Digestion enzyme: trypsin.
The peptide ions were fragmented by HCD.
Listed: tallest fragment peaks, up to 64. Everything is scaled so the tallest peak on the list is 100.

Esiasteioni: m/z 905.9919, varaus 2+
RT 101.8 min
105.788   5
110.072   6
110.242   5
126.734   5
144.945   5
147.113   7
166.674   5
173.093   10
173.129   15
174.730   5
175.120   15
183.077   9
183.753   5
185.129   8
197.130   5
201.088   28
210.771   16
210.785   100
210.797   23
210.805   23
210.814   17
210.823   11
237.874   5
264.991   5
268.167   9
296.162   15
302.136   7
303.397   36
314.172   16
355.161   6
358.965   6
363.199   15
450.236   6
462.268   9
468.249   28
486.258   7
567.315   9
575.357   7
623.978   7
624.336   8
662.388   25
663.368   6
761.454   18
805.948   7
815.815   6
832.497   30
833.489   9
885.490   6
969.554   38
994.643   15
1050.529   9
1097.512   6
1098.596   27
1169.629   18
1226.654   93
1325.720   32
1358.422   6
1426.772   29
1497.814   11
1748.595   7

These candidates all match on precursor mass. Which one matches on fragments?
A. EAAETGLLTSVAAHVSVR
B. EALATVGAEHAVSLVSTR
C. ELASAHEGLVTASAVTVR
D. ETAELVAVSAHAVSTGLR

Option B: EALATVGAEHAVSLVSTR.

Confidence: 99%
What each peak is: Imm-H (110.07), a2 (173.09), y1 (175.12), b2-18 (183.08), int(AL) (185.13), b2 (201.09), b3-18 (296.16), b3 (314.17), y3 (363.20), y4 (462.27), b5-18 (468.25), b5 (486.26), b6-18 (567.32), y5 (575.36), b7-18 (624.34), y6 (662.39), y13^2+ (663.37), y7 (761.45), y16^2+ (805.95), y8 (832.50), y9 (969.55), b11 (1050.53), y10 (1098.60), y11 (1169.63), y12 (1226.65), y13 (1325.72), y14 (1426.77), y15 (1497.81)